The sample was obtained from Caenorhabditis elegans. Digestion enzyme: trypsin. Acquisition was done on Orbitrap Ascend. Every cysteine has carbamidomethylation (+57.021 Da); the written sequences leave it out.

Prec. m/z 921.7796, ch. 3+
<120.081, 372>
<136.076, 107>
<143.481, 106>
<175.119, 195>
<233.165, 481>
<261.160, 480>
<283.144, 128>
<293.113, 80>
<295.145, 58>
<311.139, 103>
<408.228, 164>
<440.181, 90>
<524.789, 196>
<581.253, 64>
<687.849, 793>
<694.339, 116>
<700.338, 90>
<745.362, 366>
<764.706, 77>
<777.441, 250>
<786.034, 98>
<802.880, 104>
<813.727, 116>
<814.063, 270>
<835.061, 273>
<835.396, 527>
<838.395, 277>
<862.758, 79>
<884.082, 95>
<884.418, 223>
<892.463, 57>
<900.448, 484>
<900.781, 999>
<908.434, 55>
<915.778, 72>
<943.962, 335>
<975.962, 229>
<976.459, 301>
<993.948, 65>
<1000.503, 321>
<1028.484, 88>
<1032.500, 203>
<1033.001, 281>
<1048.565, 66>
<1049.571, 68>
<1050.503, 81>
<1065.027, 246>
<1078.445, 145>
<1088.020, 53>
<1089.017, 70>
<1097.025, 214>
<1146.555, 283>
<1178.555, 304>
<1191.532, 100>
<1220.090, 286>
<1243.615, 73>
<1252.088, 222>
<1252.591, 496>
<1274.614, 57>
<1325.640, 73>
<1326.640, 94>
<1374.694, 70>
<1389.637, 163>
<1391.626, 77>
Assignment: LFFYEIM(+15.99)KADDNPDRDWFGVIR, probability 99%
Modifications: oxidation on M7 | Chemical formula: C128H183N31O36S | Calculated monoisotopic mass: 2762.3163 Da | Mass error: +0.3 ppm | Intensity explained: 89% | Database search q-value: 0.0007 | Neutral mass: 2762.317 Da | Order not shown by the fragments: M7-K8, N12-D14, W17-I21
Peak annotations: F immonium = 120.081; Y immonium = 136.076; y(1) = 175.119; a(2) = 233.165; b(2) = 261.160; internal FY-CO = 283.144; internal YE = 293.113; internal FF = 295.145; internal FY = 311.139; b(3) = 408.228; internal FYE = 440.181; y(8) 2+ = 524.789; y(11) 2+ = 687.849; b(5) = 700.338; y(12) 2+ = 745.362; y(6) = 777.441; y(19) 3+ = 786.034; y(13) 2+ = 802.880; y(20) 3+ = 835.061; y(20) 3+ iso1 = 835.396; y(14) 2+ = 838.395; y(21) 3+ = 884.082; y(21) 3+ iso1 = 884.418; y(7) = 892.463; prec-CH4SO 3+ = 900.448; prec-CH4SO 3+ iso1 = 900.781; prec-H2O 3+ = 915.778; y(16)-CH4SO 2+ = 943.962; y(16) 2+ = 975.962; y(16) 2+ iso1 = 976.459; b(16) 2+ = 993.948; y(17)-CH4SO 2+ = 1000.503; y(17) 2+ = 1032.500; y(17) 2+ iso1 = 1033.001; y(8) = 1048.565; y(8) iso1 = 1049.571; y(18)-CH4SO 2+ = 1065.027; y(18)-H2O 2+ = 1088.020; y(18) 2+ = 1097.025; y(19)-CH4SO 2+ = 1146.555; y(19) 2+ = 1178.555; y(20)-CH4SO 2+ = 1220.090; y(10)-NH3 = 1243.615; y(20) 2+ = 1252.088; y(20) 2+ iso1 = 1252.591; b(10) = 1274.614; b(11)-CH4SO = 1325.640; b(11)-CH4SO iso1 = 1326.640; y(11) = 1374.694; b(11) = 1389.637